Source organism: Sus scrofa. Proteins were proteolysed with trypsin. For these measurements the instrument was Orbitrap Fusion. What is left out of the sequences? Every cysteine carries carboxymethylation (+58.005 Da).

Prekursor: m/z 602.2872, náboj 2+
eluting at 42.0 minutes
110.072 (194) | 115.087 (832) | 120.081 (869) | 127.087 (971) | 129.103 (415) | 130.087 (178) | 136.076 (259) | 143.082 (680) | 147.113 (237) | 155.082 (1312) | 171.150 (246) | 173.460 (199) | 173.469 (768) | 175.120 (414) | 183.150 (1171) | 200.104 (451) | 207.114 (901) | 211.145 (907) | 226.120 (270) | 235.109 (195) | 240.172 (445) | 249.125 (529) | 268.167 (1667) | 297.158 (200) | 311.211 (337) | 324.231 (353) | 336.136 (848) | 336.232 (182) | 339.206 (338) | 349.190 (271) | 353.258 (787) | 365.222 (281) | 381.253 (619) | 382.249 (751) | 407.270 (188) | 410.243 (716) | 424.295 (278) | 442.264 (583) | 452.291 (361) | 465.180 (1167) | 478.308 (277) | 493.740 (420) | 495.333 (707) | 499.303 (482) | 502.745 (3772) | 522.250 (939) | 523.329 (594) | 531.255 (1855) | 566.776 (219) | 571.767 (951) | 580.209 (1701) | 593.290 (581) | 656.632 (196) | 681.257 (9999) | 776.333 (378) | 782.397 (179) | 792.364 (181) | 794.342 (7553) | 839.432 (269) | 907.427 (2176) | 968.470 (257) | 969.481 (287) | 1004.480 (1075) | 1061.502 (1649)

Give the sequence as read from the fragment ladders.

Precursor neutral mass is 1202.560 Da (m/z 602.2872, charge state 2+).

With water plus a proton (19.018) as the starting point, the y ladder from the C-terminus reads:
y1 175.120: +156.102 = R
y2 336.136: +161.016 = C(+58.01)
y3 465.180: +129.044 = E
y4 580.209: +115.029 = D
y5 681.257: +101.048 = T
y6 794.342: +113.085 = L/I
y7 907.427: +113.085 = L/I
y8 1004.480: +97.053 = P
y9 1061.502: +57.022 = G
What is left from the last y ion to MH+: 142.07 = a gap consistent with A + A

b fragments, read from the N-terminus, starting with one proton (1.007):
b2 143.082: +142.075 = a gap consistent with A + A
b3 200.104: +57.022 = G
b4 297.158: +97.054 = P
b5 410.243: +113.085 = L/I
b6 523.329: +113.086 = L/I

Result: (142.075 Da)GPLLTDECR, incomplete where a mass is shown. L = Leu or Ile.

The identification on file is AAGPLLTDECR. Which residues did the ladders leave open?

142.075 = AA (calculated 142.074)
Whole peptide: calculated 1202.560 Da, measured 1202.560.

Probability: 0.99
Peak identities: 175.120 is y1 | 336.136 is y2 | 465.180 is y3 | 580.209 is y4 | 681.257 is y5 | 794.342 is y6 | 907.427 is y7 | 1004.480 is y8 | 502.745 is y8 2+ | 1061.502 is y9 | 531.255 is y9 2+ | 566.776 is y10 2+ | 143.082 is b2 | 200.104 is b3 | 297.158 is b4 | 410.243 is b5 | 523.329 is b6 | 776.333 is y6-H2O | 493.740 is y8-H2O 2+ | 522.250 is y9-H2O 2+ | 115.087 is a2 | 382.249 is a5 | 495.333 is a6 | 593.290 is precursor-H2O 2+ | 127.087 is internal GP-CO | 155.082 is internal GP | 183.150 is internal PL-CO | 211.145 is internal PL | 226.120 is internal AGP | 268.167 is internal GPL | 324.231 is internal PLL | 339.206 is internal AGPL | 381.253 is internal GPLL